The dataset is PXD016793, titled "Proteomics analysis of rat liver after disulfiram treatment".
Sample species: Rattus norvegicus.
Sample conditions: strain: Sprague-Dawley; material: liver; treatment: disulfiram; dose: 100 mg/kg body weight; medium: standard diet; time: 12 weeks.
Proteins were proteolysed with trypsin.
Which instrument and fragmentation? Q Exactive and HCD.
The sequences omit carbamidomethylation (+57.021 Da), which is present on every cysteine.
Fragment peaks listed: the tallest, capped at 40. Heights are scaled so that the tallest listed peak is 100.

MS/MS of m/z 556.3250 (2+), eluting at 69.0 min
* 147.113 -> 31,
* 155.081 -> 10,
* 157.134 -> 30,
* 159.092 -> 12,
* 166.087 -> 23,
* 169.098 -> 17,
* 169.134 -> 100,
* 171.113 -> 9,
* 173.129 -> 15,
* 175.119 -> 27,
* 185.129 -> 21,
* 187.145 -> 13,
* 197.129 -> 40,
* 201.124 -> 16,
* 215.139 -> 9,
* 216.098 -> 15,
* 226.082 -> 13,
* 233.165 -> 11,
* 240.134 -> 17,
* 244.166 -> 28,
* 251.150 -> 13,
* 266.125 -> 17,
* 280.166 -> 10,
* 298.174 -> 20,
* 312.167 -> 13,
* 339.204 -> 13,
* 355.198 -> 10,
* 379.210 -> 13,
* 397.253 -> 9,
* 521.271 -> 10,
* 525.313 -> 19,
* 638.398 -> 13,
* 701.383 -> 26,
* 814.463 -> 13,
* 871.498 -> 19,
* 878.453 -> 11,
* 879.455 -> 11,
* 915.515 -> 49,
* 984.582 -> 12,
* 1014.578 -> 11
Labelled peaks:
y1	147.113
y2	244.166
y6	701.383
y7	814.463
y8	915.515
y9	1014.578
b2	197.129
b3	298.174
y3-H2O	355.198
b3-H2O	280.166
a2	169.134
internal VT-CO	173.129
internal TI-CO	187.145
internal VT	201.124
internal TI	215.139
Peptide call: PVTITVQEPK
Reliability: firm
Molecular formula: C50H86N12O16 | Cleavages seen: 6 of 9 | Stretches of unproven order: T5-E8